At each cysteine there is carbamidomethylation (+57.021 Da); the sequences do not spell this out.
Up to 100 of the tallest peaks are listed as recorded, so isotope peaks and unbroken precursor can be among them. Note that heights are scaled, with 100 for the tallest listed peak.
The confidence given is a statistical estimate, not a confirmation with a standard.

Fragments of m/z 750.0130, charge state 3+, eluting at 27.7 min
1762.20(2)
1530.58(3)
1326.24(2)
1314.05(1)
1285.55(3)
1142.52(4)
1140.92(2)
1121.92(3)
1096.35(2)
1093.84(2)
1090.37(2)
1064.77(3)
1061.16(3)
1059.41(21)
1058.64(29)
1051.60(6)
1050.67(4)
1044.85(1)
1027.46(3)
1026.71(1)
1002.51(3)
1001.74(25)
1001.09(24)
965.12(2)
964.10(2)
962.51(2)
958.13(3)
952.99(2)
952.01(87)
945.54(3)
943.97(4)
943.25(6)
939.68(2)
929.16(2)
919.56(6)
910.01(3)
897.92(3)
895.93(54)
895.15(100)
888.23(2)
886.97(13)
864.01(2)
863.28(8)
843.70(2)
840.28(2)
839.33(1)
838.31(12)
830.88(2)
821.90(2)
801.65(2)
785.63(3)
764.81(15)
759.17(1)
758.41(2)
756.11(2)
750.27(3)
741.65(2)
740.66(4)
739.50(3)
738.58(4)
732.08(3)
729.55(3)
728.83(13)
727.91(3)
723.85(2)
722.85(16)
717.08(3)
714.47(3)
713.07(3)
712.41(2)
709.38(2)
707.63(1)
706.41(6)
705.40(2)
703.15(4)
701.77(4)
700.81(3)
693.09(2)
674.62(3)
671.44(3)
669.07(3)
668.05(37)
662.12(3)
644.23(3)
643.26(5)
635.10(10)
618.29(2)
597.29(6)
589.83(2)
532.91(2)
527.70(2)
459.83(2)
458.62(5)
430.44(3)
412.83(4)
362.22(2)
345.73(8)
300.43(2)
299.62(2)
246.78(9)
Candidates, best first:
1. MDVINM(ox)QDYGM(ox)MNGEKVLK [75%]
2. MDVINM(ox)QDYGMM(ox)NGEKVLK [20%]
These differ only in where the modification sits.
Fragment matches, assuming the first: y11 at 1285.55; y11++ at 643.26; y13++ at 764.81; y14++ at 838.31; y15++ at 895.15; y16++ at 952.01; y17++ at 1001.74; y17+++ at 668.05; y18++ at 1058.64; b2 at 246.78; b18++ at 1051.60; y16+++ or y11-NH3++ at 635.10

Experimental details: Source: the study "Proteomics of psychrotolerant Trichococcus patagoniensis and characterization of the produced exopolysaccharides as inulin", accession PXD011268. Source organism: Trichococcus patagoniensis. The sample: strain: DSM 18806T; material: cells; treatment: growth at 0 °C; extract: French press lysate, in-gel tryptic digest; fraction: gel slice d. Cleaved with trypsin. Setup: LTQ Orbitrap, CID. Fragments were measured at unit resolution, so match them within 0.5 m/z.